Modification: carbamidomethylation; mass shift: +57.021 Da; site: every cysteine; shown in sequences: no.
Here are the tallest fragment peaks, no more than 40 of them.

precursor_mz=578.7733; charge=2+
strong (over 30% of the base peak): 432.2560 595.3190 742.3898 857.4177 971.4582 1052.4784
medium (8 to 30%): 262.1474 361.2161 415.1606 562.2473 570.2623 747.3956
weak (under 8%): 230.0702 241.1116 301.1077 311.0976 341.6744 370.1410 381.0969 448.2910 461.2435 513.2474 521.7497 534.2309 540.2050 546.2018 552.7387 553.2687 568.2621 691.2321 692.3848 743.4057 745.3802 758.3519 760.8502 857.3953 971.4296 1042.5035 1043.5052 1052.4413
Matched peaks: 971.4582 (y8); 595.3190 (y5); 742.3898 (y6); 857.4177 (y7); 432.2560 (y4); 570.2623 (p-NH3^2); 361.2161 (y3); 415.1606 (b4); 262.1474 (y2); 521.7497 (y9^2); 540.2050 (int(NDFY)); 1043.5052 (y9+i); 1042.5035 (y9); 513.2474 (y9-NH3^2)
Suggested sequence: NANDFYAVSR, 99%
Modifications: none; Elemental formula: C50H73N15O17; Calculated monoisotopic mass: 1155.5309 Da; Mass error: +1.0 ppm; Intensity explained: 70%; Bonds covered: 8 of 9; Observed mass: 1155.532 Da; Stretches of unproven order: S9-R10

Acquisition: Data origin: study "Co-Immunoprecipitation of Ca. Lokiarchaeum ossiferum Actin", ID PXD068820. Species sampled: Candidatus Lokiarchaeum ossiferum. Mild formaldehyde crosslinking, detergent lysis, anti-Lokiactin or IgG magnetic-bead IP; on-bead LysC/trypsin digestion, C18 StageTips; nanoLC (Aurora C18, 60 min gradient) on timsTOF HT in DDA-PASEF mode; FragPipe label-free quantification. The sample: material: formaldehyde-crosslinked cell lysate; treatment: IgG beads (control); extract: immunoprecipitation, on-bead digest. Digestion protease: trypsin. The mass spectrometer was timsTOF HT.